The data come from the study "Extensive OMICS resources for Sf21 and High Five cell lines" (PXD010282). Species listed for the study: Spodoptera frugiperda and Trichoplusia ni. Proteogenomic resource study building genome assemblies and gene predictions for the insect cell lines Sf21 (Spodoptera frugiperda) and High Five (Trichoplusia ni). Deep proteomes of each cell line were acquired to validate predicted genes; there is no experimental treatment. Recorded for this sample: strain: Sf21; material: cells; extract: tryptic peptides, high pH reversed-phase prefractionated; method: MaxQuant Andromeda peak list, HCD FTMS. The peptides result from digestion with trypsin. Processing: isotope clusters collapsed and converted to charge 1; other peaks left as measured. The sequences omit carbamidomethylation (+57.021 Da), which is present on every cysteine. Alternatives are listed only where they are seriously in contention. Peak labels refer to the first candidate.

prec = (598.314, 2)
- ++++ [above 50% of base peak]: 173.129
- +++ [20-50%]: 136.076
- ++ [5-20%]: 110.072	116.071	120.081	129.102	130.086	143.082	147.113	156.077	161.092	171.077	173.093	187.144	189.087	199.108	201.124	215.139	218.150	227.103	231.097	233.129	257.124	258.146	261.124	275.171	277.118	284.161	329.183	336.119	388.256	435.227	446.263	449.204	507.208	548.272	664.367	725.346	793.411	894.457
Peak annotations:
147.113: y(1)
275.171: y(2)
388.256: y(3)
664.367: y(5)
793.411: y(6)
894.457: y(7)
189.087: b(2)
129.102: y(1)-18
130.086: y(1)-17
258.146: y(2)-17
171.077: b(2)-18
284.161: b(3)-18
161.092: a(2)
507.208: int. TEFE
120.081: imm. F
Shortlist:
* STITEFELQK (99%)
Modifications: none | Monoisotopic mass: 1194.6132 Da | Bonds covered: 7 of 9 | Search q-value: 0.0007